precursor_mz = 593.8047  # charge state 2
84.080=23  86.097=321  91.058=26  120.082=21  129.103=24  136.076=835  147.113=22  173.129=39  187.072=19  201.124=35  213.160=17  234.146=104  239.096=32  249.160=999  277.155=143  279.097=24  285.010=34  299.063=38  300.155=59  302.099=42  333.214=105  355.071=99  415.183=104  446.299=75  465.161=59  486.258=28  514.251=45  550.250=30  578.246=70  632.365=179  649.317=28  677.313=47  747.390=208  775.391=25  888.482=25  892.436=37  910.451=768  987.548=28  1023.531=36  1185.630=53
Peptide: YIYDGELVSK
Estimated confidence: secure, 99%
Formula: C55H83N11O18
Calculated monoisotopic mass: 1185.5918 Da
Error: +2.6 ppm
Bond coverage: 8 of 9
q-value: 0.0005
Source protein: UDP-N-acetylglucosamine transporter (SLC35A3, Q9Y2D2)
Location: 224-233
Organism: Homo sapiens
Order taken from the database: G5-E6
Labelled peaks: [(84.080, "imm K-NH3"), (86.097, "imm L/I"), (129.103, "y1-H2O"), (136.076, "imm Y"), (147.113, "y1"), (187.072, "internal GE"), (213.160, "internal LV"), (234.146, "y2"), (249.160, "a2"), (277.155, "b2"), (279.097, "internal YD"), (300.155, "internal GEL"), (302.099, "internal DGE"), (333.214, "y3"), (415.183, "internal DGEL"), (446.299, "y4"), (465.161, "internal YDGE"), (632.365, "y6"), (747.390, "y7"), (892.436, "y8-H2O"), (910.451, "y8"), (1023.531, "y9")]

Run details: Species: Homo sapiens. Sample conditions: extract: MHC class I immunoprecipitated peptides. Proteolytic digestion was not part of the sample preparation. The spectra were recorded on orbitrap.